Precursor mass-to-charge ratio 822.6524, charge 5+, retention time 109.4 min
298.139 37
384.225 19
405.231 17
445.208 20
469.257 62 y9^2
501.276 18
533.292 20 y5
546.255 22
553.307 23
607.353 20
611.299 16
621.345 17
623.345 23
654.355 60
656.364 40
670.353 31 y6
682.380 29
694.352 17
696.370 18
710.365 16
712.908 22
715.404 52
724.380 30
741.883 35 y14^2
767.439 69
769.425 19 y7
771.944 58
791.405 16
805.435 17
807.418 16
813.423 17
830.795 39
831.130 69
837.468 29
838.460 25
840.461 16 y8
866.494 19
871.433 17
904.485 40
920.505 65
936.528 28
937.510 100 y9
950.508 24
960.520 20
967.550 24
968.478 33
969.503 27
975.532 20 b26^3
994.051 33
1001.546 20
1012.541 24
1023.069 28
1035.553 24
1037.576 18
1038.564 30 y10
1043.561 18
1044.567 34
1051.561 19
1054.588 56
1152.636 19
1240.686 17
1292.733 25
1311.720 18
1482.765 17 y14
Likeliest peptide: LRVDPVNFKLLSH(ox)C(cam)LLVTLAAHLPAEFTPAVHASLDK (prob. 15%) / LRVDPVNFKLLSHC(cam)LLVTLAAH(ox)LPAEFTPAVHASLDK (prob. 15%) / LRVDP(ox)VNFKLLSHC(cam)LLVTLAAHLPAEFTPAVHASLDK (prob. 10%)
Neutral mass: 4108.226 Da

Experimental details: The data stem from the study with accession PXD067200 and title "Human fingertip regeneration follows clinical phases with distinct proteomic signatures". Sample source (organism): Homo sapiens. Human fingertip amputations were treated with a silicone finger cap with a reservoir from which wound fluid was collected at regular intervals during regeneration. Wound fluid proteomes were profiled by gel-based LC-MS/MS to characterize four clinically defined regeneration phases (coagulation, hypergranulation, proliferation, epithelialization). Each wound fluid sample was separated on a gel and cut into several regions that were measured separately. Recorded for this sample: material: wound fluid; clinical group: fingertip amputation wound; treatment: silicone finger cap. The protease used was trypsin. Instrument of acquisition: Q Exactive HF.